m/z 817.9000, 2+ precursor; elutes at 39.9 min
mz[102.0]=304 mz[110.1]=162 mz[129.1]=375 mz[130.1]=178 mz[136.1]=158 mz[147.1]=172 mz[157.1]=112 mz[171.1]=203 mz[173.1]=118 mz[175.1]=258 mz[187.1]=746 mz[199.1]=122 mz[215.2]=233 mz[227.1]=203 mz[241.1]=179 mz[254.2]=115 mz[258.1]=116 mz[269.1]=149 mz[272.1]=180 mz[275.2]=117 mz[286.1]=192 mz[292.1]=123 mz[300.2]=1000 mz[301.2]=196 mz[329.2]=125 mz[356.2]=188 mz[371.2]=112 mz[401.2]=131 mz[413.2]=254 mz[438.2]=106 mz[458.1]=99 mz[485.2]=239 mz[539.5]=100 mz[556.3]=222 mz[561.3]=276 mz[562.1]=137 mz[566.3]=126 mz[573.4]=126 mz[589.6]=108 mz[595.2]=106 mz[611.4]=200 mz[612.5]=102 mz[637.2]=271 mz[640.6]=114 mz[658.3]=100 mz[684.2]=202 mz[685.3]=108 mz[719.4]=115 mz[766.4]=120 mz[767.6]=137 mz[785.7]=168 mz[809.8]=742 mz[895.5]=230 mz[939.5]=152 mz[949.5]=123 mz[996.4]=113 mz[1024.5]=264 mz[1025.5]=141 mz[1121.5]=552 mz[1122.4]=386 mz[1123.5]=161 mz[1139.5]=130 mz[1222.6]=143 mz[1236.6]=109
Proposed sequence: RELPAEQAEYC(cam)IR
Est. probability: 98%
Precursor error: -1.7 ppm; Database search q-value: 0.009; Protein match: Alpha-actinin-3 (Actn3, O88990); Protein positions: 858-870; Protein's organism: Mus musculus; Measured neutral mass: 1633.785 Da; Order not fixed by the main ion series: R1-E2, A5-E6, Q7-A8, Y10-I12
Fragment ions:
175.1,y1+
611.4,y4+
939.5,y7+
1139.5,y9+
1236.6,y10+
286.1,b2+
895.5,b8+
1024.5,b9+
157.1,y1-H2O+
1121.5,y9-H2O+
269.1,b2-NH3+
129.1,a1+
258.1,a2+
371.2,a3+
809.8,p-NH3++
136.1,imm(Y)
612.5,y4+ M+1
1025.5,b9+ M+1
1122.4,y9-H2O+ M+1

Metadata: Sampled organism(s): Mus musculus. Digested with trypsin. MS2 resolution: low (0.5 m/z tolerance).